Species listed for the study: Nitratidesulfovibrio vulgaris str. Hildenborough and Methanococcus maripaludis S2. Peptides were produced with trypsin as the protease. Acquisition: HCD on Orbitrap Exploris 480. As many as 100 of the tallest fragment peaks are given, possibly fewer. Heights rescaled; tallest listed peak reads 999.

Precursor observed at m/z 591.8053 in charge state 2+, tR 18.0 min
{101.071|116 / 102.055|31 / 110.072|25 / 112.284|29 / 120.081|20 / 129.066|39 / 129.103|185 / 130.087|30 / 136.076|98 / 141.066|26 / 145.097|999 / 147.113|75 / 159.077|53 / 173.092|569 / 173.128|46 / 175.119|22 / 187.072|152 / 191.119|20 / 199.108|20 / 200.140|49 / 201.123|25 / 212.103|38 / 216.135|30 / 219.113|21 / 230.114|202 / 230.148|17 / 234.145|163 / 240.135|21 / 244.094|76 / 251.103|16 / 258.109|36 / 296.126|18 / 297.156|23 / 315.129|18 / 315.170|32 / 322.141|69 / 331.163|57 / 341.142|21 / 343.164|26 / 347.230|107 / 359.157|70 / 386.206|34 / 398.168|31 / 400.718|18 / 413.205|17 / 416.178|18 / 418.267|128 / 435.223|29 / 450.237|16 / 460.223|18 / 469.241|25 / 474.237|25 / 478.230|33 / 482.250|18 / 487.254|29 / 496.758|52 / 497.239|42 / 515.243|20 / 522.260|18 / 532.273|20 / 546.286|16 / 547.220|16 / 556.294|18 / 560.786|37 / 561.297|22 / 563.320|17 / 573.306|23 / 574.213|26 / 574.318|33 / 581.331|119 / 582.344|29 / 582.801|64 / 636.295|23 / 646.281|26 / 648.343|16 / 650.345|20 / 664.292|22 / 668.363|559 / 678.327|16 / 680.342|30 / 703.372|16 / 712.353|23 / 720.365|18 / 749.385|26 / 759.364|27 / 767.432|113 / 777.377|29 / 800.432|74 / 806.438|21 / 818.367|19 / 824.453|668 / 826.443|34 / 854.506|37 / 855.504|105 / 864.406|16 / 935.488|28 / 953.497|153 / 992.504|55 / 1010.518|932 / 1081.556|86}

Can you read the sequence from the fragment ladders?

Precursor record: m/z 591.8053 | charge 2+ | neutral mass 1181.596 Da.

Reading the y ions from the C-terminus, with water plus a proton (19.018) as the start:
y1 147.113: +128.095 = K
y2 234.145: +87.032 = S
y3 347.230: +113.085 = L/I
y4 418.267: +71.037 = A
y5 581.331: +163.064 = Y
y6 668.363: +87.032 = S
y7 767.432: +99.069 = V
y8 824.453: +57.021 = G
y9 953.497: +129.044 = E
y10 1010.518: +57.021 = G
y11 1081.556: +71.038 = A
Difference between MH+ and the last y ion: 101.05 = T

b series (read from the N-terminus; start 1.007, a proton):
b2 173.092: +172.085 = a gap (could be A + T, in either order)
b3 230.114: +57.022 = G
b4 359.157: +129.043 = E
b5 416.178: +57.021 = G
b6 515.243: +99.065 = V

This spectrum was matched to TAGEGVSYALSK, which has a computed mass of 1181.593 Da. These steps cannot tell L from I.

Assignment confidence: 99%
Peak labels:
* 101.071 = internal AG-CO
* 102.055 = imm. E
* 129.066 = internal AG
* 129.103 = y1-H2O
* 130.087 = y1-NH3
* 136.076 = imm. Y
* 145.097 = a2
* 147.113 = y1
* 159.077 = internal GE-CO
* 173.092 = b2
* 173.128 = internal LS-CO
* 187.072 = internal GE
* 201.123 = internal LS
* 212.103 = b3-H2O
* 216.135 = y2-H2O
* 230.114 = b3
* 234.145 = y2
* 244.094 = internal GEG
* 251.103 = internal SY
* 258.109 = internal AGE
* 315.129 = internal AGEG
* 322.141 = internal SYA
* 331.163 = a4
* 343.164 = internal GEGV
* 347.230 = y3
* 359.157 = b4
* 398.168 = b5-H2O
* 416.178 = b5
* 418.267 = y4
* 435.223 = internal SYAL
* 487.254 = a6
* 496.758 = y10-H2O^2
* 497.239 = b6-H2O
* 515.243 = b6
* 532.273 = y11-H2O^2
* 563.320 = y5-H2O
* 581.331 = y5
* 582.801 = precursor-H2O^2
* 668.363 = y6
* 767.432 = y7
* 806.438 = y8-H2O
* 818.367 = b9-H2O
* 824.453 = y8
* 935.488 = y9-H2O
* 953.497 = y9
* 992.504 = y10-H2O
* 1010.518 = y10
* 1081.556 = y11